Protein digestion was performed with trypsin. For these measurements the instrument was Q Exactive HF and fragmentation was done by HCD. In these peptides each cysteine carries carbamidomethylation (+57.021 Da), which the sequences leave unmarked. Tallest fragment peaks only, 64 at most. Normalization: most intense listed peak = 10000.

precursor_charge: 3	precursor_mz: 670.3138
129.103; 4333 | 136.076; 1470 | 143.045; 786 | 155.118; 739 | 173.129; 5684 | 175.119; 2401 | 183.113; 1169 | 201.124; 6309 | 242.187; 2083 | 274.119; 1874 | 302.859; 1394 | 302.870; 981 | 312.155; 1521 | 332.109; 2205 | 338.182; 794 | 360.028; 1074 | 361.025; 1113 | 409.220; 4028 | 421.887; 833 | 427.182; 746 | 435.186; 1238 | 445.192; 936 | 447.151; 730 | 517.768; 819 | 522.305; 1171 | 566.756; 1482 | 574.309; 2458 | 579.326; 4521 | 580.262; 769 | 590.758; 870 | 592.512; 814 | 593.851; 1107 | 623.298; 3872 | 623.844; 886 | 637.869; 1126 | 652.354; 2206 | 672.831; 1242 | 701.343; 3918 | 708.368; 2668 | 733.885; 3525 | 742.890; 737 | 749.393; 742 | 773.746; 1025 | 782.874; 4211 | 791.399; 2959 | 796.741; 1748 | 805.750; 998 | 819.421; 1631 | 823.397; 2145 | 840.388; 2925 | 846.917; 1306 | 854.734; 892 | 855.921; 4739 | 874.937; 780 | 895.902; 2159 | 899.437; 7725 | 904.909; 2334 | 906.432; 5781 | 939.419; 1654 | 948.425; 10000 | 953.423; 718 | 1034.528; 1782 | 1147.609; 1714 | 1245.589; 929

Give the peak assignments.
175.119 y1 | 338.182 y2 | 409.220 y3 | 522.305 y4 | 579.326 y5 | 708.368 y6 | 823.397 y7 | 566.756 y9 2+ | 1245.589 y10 | 623.298 y10 2+ | 672.831 y11 2+ | 701.343 y12 2+ | 782.874 y13 2+ | 840.388 y14 2+ | 904.909 y15 2+ | 948.425 y16 2+ | 201.124 b2 | 445.192 b4 | 906.432 y8-H3PO4 | 1034.528 y9-H3PO4 | 517.768 y9-H3PO4 2+ | 1147.609 y10-H3PO4 | 574.309 y10-H3PO4 2+ | 623.844 y11-H3PO4 2+ | 652.354 y12-H3PO4 2+ | 733.885 y13-H3PO4 2+ | 791.399 y14-H3PO4 2+ | 855.921 y15-H3PO4 2+ | 895.902 y15-H2O 2+ | 899.437 y16-H3PO4 2+ | 939.419 y16-H2O 2+ | 183.113 b2-H2O | 312.155 b3-H2O | 427.182 b4-H2O | 173.129 a2 | 242.187 internal-LK | 332.109 internal-SED | 435.186 internal-DYGV | 136.076 imm(Y)

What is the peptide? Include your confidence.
{"LSEDYGVLKT[+79.9663]DEGIAYR": "confident"}

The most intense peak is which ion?
What appears at m/z 948.425 is y16 2+, namely the last 16 residues (SEDYGVLKTDEGIAYR), charge 2+.